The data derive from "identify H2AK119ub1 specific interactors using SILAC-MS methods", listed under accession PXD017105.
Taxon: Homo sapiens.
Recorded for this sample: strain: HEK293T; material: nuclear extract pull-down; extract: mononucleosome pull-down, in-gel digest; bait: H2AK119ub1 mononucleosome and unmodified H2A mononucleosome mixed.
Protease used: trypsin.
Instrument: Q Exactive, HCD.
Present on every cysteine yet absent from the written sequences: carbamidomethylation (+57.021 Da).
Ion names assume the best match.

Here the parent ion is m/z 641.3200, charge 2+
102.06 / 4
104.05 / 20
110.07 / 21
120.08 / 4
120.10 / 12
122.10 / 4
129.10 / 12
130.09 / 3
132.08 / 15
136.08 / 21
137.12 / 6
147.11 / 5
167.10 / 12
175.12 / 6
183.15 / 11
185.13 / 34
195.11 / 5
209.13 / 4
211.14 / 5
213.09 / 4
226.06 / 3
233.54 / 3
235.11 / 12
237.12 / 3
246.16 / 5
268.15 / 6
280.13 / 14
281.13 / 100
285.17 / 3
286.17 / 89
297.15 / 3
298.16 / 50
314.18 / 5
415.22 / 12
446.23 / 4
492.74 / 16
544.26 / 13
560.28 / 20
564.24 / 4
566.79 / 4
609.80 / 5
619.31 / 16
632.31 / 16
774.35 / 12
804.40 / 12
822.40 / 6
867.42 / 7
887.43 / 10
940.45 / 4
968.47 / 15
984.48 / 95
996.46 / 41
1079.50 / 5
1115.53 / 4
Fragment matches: 185.13 [y1], 286.17 [y2], 415.22 [y3], 544.26 [y4], 774.35 [y6], 887.43 [y7], 984.48 [y8], 492.74 [y8(2+)], 298.16 [b2], 867.42 [b7], 996.46 [b8], 281.13 [b2-NH3], 1079.50 [b9-H2O], 968.47 [a8], 632.31 [precursor-H2O(2+)], 183.15 [internal PL-CO], 211.14 [internal PL], 102.06 [E immonium], 104.05 [M immonium]
First choice: MR[+10.0083]PLTEEETR[+10.0083]
Est. probability: 0.99
Modifications: a heavy SILAC label on R2 and a heavy SILAC label on R10 | Bond coverage: 7 of 9 | Protein match: 60S ribosome subunit biogenesis protein NIP7 homolog (NIP7, Q9Y221) | Measured neutral mass: 1280.625 Da | Order not fixed by the main ion series: M1-R2, T5-E6